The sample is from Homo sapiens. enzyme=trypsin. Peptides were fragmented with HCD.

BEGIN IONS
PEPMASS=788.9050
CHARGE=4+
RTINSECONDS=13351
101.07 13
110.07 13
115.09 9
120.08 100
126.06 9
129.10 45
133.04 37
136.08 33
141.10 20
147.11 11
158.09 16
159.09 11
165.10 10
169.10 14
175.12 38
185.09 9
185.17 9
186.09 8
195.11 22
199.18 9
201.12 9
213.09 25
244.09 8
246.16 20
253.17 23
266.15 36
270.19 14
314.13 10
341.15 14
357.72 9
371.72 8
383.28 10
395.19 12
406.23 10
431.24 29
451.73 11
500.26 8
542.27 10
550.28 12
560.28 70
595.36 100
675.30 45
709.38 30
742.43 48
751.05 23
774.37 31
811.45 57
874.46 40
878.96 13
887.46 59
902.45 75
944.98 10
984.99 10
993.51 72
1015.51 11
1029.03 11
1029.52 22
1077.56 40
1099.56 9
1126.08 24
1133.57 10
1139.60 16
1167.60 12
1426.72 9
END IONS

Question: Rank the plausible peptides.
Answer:
#1 LRIPDFC[Carbamidomethyl]PPAPDQIDRFVQIVDEANAR 99%

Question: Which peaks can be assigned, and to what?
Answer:
- 101.07: Q immonium
- 120.08: F immonium
- 133.04: C(cam) immonium
- 141.10: PA-CO internal
- 158.09: y1-NH3
- 169.10: PA internal
- 175.12: y1
- 185.09: PD-CO internal
- 186.09: AN internal
- 195.11: PP internal
- 213.09: PD internal
- 244.09: DQ internal
- 246.16: y2
- 253.17: b2-NH3
- 266.15: PPA internal
- 270.19: b2
- 341.15: PDQ internal
- 371.72: b6^2
- 383.28: b3
- 431.24: y4
- 451.73: b7^2
- 500.26: b8^2
- 542.27: y5-H2O
- 560.28: y5
- 595.36: b5
- 675.30: y6
- 709.38: y12^2
- 742.43: b6
- 751.05: y20^3
- 774.37: y7
- 874.46: a7
- 878.96: y15-NH3^2
- 887.46: y8
- 902.45: b7
- 944.98: y16^2
- 984.99: y17-NH3^2
- 993.51: y17^2
- 1015.51: y9
- 1029.03: y18^2
- 1029.52: y18^2 isotope
- 1077.56: y19^2
- 1126.08: y20^2
- 1133.57: b19^2
- 1139.60: a10
- 1167.60: b10